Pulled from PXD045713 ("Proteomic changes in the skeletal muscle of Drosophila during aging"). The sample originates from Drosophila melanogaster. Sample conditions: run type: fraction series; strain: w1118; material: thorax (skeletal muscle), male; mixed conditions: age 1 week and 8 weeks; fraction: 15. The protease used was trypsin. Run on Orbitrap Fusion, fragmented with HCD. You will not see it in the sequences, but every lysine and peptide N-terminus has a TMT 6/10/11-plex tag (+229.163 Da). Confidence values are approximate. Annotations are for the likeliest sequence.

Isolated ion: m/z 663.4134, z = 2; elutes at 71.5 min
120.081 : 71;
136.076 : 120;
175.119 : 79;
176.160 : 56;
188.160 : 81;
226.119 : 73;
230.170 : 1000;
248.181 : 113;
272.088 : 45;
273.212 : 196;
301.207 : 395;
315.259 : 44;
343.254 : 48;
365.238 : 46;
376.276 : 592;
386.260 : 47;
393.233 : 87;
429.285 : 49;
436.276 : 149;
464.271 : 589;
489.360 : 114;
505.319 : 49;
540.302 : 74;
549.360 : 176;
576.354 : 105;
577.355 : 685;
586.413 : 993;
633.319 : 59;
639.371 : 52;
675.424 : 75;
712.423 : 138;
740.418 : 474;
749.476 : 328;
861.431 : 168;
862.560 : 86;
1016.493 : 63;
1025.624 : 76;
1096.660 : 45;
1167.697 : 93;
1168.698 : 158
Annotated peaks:
- 376.276: y1
- 489.360: y2
- 586.413: y3
- 749.476: y4
- 862.560: y5
- 1025.624: y6
- 301.207: b1
- 464.271: b2
- 577.355: b3
- 740.418: b4
- 273.212: a1
- 436.276: a2
- 549.360: a3
- 712.423: a4
- 136.076: immonium Y
- 230.170: whole tag
Peptide candidates:
1. AYLYPIK, 0.50
2. AYLYPLK, 0.50
Neutral mass: 1324.812 Da